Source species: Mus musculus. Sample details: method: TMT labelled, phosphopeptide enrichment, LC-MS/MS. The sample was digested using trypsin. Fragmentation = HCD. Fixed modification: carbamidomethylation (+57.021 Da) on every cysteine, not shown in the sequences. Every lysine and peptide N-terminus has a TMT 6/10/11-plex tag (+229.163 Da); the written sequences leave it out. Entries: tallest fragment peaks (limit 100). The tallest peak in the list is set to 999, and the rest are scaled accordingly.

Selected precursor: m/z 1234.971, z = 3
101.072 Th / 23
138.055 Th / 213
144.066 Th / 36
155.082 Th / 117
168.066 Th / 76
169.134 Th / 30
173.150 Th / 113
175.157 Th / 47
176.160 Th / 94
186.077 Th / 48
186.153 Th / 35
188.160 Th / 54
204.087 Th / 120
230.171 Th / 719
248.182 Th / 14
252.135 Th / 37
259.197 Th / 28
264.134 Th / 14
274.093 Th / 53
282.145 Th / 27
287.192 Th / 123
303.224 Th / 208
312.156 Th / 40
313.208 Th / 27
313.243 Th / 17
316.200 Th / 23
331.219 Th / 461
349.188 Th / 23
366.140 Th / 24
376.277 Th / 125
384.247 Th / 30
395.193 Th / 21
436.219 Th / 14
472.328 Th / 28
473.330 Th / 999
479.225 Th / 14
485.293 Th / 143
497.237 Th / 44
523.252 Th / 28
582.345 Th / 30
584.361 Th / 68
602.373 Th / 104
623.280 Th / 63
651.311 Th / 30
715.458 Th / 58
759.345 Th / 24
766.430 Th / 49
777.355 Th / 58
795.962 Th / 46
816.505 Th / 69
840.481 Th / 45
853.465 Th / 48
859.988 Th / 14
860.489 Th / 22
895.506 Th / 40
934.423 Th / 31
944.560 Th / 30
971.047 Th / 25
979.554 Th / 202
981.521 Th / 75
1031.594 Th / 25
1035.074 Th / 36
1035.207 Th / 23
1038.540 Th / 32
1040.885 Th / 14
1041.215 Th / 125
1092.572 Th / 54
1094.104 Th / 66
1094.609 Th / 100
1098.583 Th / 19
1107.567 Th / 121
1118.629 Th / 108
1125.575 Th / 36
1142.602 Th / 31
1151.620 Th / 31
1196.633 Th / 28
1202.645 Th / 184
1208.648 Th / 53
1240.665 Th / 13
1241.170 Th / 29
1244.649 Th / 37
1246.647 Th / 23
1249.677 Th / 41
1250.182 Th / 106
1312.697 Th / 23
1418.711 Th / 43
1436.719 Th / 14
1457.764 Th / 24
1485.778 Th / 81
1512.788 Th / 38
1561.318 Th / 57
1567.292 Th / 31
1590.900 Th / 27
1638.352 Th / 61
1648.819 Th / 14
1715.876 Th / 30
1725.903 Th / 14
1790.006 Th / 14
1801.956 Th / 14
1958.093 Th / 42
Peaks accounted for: 101.072 immonium Q, 155.082 PG internal, 230.171 cleaved tag, 252.135 PGP internal, 264.134 PPS-H2O internal, 282.145 PPS internal, 303.224 a(1), 312.156 PVD internal, 331.219 b(1), 349.188 PGPP internal, 376.277 y(1), 436.219 PGPPS internal, 473.330 y(2), 485.293 b(3), 497.237 PPSSQ internal, 523.252 PGPPSS internal, 582.345 b(4), 584.361 y(3)-H2O, 602.373 y(3), 715.458 y(4), 766.430 b(6), 795.962 y(10)^2, 816.505 y(5), 840.481 PAAQKD internal, 853.465 b(7), 859.988 y(11)^2, 860.489 y(11)^2+i, 895.506 y(12)^2, 944.560 y(6), 971.047 y(14)-NH3^2, 979.554 y(14)^2, 981.521 b(8), 1031.594 y(7), 1035.074 y(15)-NH3^2, 1038.540 b(9), 1094.104 y(16)^2, 1094.609 y(16)^2+i, 1107.567 b(10)-H3PO4, 1118.629 y(8), 1142.602 y(17)-H2O^2, 1151.620 y(17)^2, 1240.665 y(19)-H2O^2, 1241.170 y(19)-NH3^2, 1249.677 y(19)^2, 1250.182 y(19)^2+i, 1312.697 y(21)-H3PO4^2, 1418.711 b(13)-H3PO4, 1590.900 y(10), 1790.006 y(12), 1958.093 y(14)
Assignment: TPGPPSSQGS(ph)PVDTQPAAQKDSSQTLEPK
ID confidence: 0.98
Elemental formula: C147[13C]12H260N38[15N]3O57P | Explained intensity: 66% | Bond coverage: 22 of 28 | Protein match: Synaptojanin-1 (Synj1, Q8CHC4) | Protein positions: 1075-1103 | Protein's organism: Mus musculus | Order taken from the database: P2-G3, P5-S6, P11-V12, T14-Q15, P16-A17, K20-D21